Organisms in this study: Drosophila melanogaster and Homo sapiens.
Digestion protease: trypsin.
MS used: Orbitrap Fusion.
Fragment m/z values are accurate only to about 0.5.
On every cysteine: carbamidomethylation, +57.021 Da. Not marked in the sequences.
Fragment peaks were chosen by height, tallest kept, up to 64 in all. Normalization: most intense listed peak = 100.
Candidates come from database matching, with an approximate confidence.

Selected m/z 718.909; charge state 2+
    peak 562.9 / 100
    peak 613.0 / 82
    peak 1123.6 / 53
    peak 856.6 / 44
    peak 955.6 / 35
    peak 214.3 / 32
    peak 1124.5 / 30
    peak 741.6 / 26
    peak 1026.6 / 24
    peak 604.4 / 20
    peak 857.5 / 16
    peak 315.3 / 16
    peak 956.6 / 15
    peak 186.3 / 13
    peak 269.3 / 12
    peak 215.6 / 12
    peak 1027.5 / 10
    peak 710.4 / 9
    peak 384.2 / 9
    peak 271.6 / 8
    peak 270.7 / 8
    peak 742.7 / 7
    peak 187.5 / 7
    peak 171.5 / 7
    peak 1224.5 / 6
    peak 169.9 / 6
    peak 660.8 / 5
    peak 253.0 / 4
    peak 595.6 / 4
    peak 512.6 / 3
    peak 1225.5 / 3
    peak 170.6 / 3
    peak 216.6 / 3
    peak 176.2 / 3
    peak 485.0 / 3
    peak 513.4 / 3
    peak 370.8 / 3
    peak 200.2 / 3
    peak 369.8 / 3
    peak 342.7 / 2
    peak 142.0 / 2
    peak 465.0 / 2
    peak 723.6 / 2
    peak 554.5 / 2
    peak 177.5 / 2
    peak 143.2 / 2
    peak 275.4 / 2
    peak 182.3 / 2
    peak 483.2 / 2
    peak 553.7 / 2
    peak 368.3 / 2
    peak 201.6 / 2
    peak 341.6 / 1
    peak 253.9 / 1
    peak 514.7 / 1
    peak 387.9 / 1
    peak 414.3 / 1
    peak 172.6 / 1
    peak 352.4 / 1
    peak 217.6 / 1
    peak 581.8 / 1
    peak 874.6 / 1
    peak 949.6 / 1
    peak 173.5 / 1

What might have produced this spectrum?
VLTPAVDEPQLVR (high)

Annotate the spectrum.
m/z 595.6: y5-NH3
m/z 613.0: y11²⁺
m/z 741.6: y6
m/z 742.7: y6 13C
m/z 856.6: y7
m/z 857.5: y7 13C
m/z 955.6: y8
m/z 956.6: y8 13C
m/z 1026.6: y9
m/z 1027.5: y9 13C
m/z 1123.6: y10
m/z 1124.5: y10 13C
m/z 1224.5: y11
m/z 1225.5: y11 13C

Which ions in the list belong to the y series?
y6, y7, y8, y9, y10 and y11.